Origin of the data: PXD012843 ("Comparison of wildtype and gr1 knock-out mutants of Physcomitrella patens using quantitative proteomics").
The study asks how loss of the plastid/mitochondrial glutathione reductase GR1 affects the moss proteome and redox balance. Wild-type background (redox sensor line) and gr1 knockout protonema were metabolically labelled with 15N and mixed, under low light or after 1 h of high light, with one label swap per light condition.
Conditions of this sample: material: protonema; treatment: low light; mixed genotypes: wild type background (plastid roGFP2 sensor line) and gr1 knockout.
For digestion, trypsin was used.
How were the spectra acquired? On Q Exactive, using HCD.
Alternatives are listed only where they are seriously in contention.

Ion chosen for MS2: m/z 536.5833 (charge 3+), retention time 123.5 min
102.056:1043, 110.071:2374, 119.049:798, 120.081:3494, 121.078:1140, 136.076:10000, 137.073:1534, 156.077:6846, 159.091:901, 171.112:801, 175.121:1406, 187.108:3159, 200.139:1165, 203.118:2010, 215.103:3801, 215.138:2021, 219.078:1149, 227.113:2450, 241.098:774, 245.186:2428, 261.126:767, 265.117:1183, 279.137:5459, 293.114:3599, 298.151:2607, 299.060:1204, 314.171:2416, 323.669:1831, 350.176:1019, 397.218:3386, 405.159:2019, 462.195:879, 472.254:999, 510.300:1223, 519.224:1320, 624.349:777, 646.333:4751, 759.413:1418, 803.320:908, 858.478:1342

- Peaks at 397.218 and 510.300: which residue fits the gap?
  Subtraction gives 113.082, which matches the residue mass of leucine or isoleucine (L/I) (113.084).

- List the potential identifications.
  FGQEEETYNIVAAH (prob. 0.99)

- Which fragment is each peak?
  102.06 immonium E | 110.07 immonium H | 120.08 immonium F | 136.08 immonium Y | 156.08 y1 | 227.11 y2 | 298.15 y3 | 397.22 y4 | 462.20 b4 | 510.30 y5 | 624.35 y6 | 803.32 b7-H2O

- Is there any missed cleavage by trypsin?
  There are none.